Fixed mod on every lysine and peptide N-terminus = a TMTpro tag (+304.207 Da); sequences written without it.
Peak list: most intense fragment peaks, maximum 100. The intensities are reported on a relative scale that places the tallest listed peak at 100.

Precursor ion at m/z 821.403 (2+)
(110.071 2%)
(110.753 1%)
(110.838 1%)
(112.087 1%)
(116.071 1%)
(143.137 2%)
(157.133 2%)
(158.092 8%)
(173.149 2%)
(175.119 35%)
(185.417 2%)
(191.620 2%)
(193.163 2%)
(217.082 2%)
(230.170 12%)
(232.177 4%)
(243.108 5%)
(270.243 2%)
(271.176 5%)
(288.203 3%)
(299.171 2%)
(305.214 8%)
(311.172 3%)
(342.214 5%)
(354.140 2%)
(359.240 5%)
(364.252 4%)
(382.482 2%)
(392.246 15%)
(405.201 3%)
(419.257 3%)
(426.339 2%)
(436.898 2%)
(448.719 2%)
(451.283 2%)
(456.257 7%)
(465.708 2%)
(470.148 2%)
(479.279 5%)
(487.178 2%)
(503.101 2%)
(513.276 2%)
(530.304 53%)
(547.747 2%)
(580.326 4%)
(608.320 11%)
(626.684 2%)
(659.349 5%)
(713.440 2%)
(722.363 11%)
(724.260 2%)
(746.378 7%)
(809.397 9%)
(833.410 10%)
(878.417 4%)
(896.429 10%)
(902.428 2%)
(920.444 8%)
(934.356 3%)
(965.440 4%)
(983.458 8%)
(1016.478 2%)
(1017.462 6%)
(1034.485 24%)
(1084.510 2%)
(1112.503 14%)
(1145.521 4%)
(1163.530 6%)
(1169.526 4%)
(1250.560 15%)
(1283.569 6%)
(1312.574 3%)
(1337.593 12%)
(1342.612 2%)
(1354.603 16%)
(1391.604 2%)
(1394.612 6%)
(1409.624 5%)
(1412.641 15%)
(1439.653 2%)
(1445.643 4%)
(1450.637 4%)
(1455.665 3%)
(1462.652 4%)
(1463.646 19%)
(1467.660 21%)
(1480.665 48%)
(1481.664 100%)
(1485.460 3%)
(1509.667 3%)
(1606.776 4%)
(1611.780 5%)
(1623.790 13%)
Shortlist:
  SSENSSSEGNALR (99%)
Elemental formula: C58[13C]7H109N19[15N]2O28; Explained intensity: 50%; Backbone bonds with an ion: 12 of 12; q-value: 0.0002; Protein match: Guanine nucleotide exchange factor DBS (Mcf2l, Q64096); Organism: Mus musculus; Stretches of unproven order: none
Peak identities:
| m/z | ion |
|---|---|
| 175.119 | y1 |
| 288.203 | y2 |
| 359.240 | y3 |
| 530.304 | y5 |
| 659.349 | y6 |
| 746.378 | y7 |
| 833.410 | y8 |
| 920.444 | y9 |
| 1034.485 | y10 |
| 1163.530 | y11 |
| 1250.560 | y12 |
| 392.246 | b1 |
| 479.279 | b2 |
| 608.320 | b3 |
| 722.363 | b4 |
| 809.397 | b5 |
| 896.429 | b6 |
| 983.458 | b7 |
| 1112.503 | b8 |
| 1169.526 | b9 |
| 1283.569 | b10 |
| 1354.603 | b11 |
| 158.092 | y1-17 |
| 271.176 | y2-17 |
| 342.214 | y3-17 |
| 456.257 | y4-17 |
| 513.276 | y5-17 |
| 902.428 | y9-18 |
| 1016.478 | y10-18 |
| 1017.462 | y10-17 |
| 1145.521 | y11-18 |
| 878.417 | b6-18 |
| 364.252 | a1 |
| 451.283 | a2 |
| 580.326 | a3 |
| 1084.510 | a8 |
| 217.082 | internal SE |
| 243.108 | internal GNA |
| 299.171 | internal NAL |
| 112.087 | imm R-17 |
| 305.214 | tag ion |

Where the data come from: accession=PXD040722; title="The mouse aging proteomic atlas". Organism(s): Mus musculus. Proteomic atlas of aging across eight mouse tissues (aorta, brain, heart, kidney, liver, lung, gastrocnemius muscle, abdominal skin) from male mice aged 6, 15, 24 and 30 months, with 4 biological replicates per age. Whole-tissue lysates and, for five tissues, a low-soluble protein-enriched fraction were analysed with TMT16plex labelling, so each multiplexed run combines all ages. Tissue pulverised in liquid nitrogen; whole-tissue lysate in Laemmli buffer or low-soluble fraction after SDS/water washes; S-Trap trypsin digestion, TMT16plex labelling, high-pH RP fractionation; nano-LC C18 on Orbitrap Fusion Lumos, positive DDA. Conditions of this sample: strain: C57BL/6J; genotype: wild type; mixed in run: ages 6, 15, 24 and 30 months. Digestion was done with trypsin. Source instrument: Orbitrap Fusion Lumos.